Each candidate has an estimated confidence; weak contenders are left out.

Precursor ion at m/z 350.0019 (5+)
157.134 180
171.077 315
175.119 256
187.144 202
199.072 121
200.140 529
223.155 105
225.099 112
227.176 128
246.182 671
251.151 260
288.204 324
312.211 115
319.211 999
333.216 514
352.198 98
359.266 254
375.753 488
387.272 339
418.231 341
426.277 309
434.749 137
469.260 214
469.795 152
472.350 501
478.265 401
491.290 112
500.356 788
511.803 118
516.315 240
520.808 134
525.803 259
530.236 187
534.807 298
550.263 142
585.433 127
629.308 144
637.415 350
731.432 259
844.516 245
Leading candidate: LGLRPGIHHSLFGDVK, probability 90%
Elemental formula: C80H128N24O20 | Monoisotopic mass: 1744.9737 Da | Matched intensity: 17% | Backbone bonds with an ion: 5 of 15 | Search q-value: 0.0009 | Residues the ladder does not order: L1-H8, L11-F12, G13-D14, V15-K16
Marked peaks:
157.134 180 ?
171.077 315 ?
175.119 256 ?
187.144 202 ?
199.072 121 ?
200.140 529 ?
223.155 105 ?
225.099 112 ?
227.176 128 ?
246.182 671 y2+
251.151 260 ?
288.204 324 ?
312.211 115 ?
319.211 999 ?
333.216 514 ?
352.198 98 ?
359.266 254 ?
375.753 488 ?
387.272 339 ?
418.231 341 y4+
426.277 309 ?
434.749 137 ?
469.260 214 ?
469.795 152 ?
472.350 501 ?
478.265 401 ?
491.290 112 b9++
500.356 788 ?
511.803 118 ?
516.315 240 ?
520.808 134 ?
525.803 259 b10-H2O++
530.236 187 ?
534.807 298 b10++
550.263 142 ?
585.433 127 ?
629.308 144 ?
637.415 350 ?
731.432 259 ?
844.516 245 b8+

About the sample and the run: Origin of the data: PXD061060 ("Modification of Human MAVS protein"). The sample was taken from Homo sapiens. Sample details: strain: HEK293; material: immunoprecipitated MAVS protein gel band; genotype: MAVS overexpression (plasmid transfection); time: 24 h after transfection; extract: MAVS immunoprecipitation, in-gel trypsin digest. The digest was prepared with trypsin. Instrument: Orbitrap Exploris 480 (fragmentation by HCD).